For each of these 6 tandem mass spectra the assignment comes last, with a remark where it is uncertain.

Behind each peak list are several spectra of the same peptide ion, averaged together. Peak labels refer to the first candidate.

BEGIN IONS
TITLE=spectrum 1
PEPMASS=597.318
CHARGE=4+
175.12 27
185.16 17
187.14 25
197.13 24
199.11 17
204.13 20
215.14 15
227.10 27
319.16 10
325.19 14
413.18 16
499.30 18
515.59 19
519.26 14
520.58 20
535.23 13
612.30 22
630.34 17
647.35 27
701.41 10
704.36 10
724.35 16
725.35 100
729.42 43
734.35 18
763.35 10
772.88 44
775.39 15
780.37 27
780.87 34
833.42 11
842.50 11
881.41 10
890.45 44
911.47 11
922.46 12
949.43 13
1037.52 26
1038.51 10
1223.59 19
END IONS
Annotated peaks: 204.13: y2; 319.16: y3; 515.59: y14³⁺; 535.23: y5; 630.34: b6; 701.41: a7; 724.35: y13²⁺; 729.42: b7; 763.35: y7; 772.88: y14²⁺; 842.50: b8; 949.43: y8
Likeliest peptide: KIGTTEVIPGLAEKWEVSEDGK
Estimated confidence: high, 90%
Formula: C106H172N26O36; Protein match: Dipeptide-binding protein (dppA, P23847); Protein positions: 68-89; Protein's organism: Escherichia coli

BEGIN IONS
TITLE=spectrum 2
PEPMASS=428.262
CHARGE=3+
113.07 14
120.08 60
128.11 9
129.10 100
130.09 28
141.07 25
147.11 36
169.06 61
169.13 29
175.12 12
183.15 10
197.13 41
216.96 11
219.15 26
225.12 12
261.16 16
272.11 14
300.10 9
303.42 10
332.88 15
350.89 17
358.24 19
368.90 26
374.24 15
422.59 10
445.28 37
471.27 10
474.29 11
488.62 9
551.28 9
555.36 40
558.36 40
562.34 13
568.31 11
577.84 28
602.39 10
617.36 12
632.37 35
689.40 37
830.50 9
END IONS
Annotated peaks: 129.10: y1-H2O; 130.09: y1-NH3; 147.11: y1; 358.24: y6²⁺; 422.59: precursor-NH3³⁺; 474.29: y4; 551.28: b5-NH3; 568.31: b5; 577.84: y10²⁺; 602.39: y5; 830.50: y7
Likeliest peptide: KPVQN(deam)LKDVLK
Estimated confidence: very high, 99%
Formula: C58H103N15O17; Protein match: Colicin I receptor (cirA, P17315); Protein positions: 62-72; Protein's organism: Escherichia coli

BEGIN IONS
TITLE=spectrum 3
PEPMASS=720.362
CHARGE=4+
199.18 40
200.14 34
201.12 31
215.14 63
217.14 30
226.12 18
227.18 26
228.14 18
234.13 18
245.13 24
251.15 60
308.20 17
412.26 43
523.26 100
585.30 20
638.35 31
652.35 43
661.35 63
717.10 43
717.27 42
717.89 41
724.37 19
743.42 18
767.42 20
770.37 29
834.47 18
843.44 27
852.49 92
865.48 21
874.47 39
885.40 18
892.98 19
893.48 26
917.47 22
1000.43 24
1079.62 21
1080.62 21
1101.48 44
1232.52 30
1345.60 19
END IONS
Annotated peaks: 251.15: b2; 585.30: y4; 652.35: b13-H2O²⁺; 661.35: b13²⁺; 717.89: b14²⁺; 767.42: b15²⁺; 770.37: y6; 834.47: b8; 885.40: y7; 1000.43: y8; 1101.48: y9; 1232.52: y10; 1345.60: y11
Likeliest peptide: LHAAGRLDIDTTGLVLMTDDGQWSHR
Estimated confidence: high, 90%
Formula: C123H196N38O40S; Protein match: Ribosomal small subunit pseudouridine synthase A (rsuA, P0AA43); Protein positions: 95-120; Protein's organism: Escherichia coli

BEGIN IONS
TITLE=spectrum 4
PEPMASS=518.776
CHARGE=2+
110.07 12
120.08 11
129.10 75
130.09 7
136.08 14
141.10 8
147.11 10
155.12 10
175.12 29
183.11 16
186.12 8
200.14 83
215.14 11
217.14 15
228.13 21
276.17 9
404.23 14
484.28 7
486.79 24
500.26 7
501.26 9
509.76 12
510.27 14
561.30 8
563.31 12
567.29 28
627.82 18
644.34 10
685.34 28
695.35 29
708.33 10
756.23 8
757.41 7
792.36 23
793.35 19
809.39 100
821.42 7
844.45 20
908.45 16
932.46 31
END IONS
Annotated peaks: 175.12: y1; 510.27: precursor-NH3²⁺; 561.30: y5; 644.34: y6-CH4SO; 708.33: y6; 757.41: y7-CH4SO; 821.42: y7; 844.45: y8-CH4SO; 908.45: y8
Likeliest peptide: KSIM(ox)ELSGR
Estimated confidence: high, 90%
Formula: C42H77N13O15S; Protein match: tRNA-2-methylthio-N(6)-dimethylallyladenosine synthase (miaB, P0AEI1); Protein positions: 395-403; Protein's organism: Escherichia coli

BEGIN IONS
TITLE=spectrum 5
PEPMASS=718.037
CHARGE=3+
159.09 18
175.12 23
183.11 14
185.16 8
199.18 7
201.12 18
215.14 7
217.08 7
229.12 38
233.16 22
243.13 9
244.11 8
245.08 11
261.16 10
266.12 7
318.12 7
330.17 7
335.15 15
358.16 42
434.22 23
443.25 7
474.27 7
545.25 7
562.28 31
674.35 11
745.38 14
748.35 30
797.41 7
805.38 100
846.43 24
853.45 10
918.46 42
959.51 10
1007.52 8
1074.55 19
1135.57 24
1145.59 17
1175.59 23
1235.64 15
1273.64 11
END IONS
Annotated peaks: 159.09: W immonium; 175.12: y1; 201.12: a2; 215.14: internal-EL-CO; 217.08: internal-DE-CO; 229.12: b2; 243.13: internal-EL; 244.11: internal-GW; 245.08: internal-DE; 266.12: internal-HQ; 318.12: y2-NH3; 330.17: a3; 335.15: y2; 358.16: b3; 434.22: y3; 545.25: y4-NH3; 562.28: y4; 748.35: y5; 805.38: y6; 918.46: y7; 1007.52: b9; 1074.55: y9; 1135.57: b11; 1145.59: y10; 1273.64: y11
Likeliest peptide: LDELIASHQAGVIGWQVC(cam)R
Estimated confidence: very high, 99%
Formula: C94H150N28O28S; Protein match: D-2-hydroxyglutarate dehydrogenase (ydiJ, P77748); Protein positions: 372-390; Protein's organism: Escherichia coli

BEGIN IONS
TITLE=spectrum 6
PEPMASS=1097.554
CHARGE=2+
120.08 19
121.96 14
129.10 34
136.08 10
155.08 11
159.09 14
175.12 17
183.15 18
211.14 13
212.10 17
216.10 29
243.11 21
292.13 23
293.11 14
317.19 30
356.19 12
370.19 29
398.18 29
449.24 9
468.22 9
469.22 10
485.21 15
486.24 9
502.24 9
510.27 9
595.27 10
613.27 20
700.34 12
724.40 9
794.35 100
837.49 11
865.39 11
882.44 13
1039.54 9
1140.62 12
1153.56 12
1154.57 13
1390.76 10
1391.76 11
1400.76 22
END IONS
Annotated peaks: 120.08: F immonium; 136.08: Y immonium; 159.09: W immonium; 212.10: internal-PGG; 292.13: y2-H2O; 293.11: y2-NH3; 398.18: internal-PGGW; 485.21: internal-PGGWS; 486.24: internal-PGMTV; 613.27: internal-PGGWSQ; 794.35: y7; 865.39: y8; 1400.76: b14
Likeliest peptide: LFKPGMTVVDLGAAPGGWSQY
Estimated confidence: low, 60%

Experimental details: Organism: Escherichia coli. Fragmentation technique: HCD.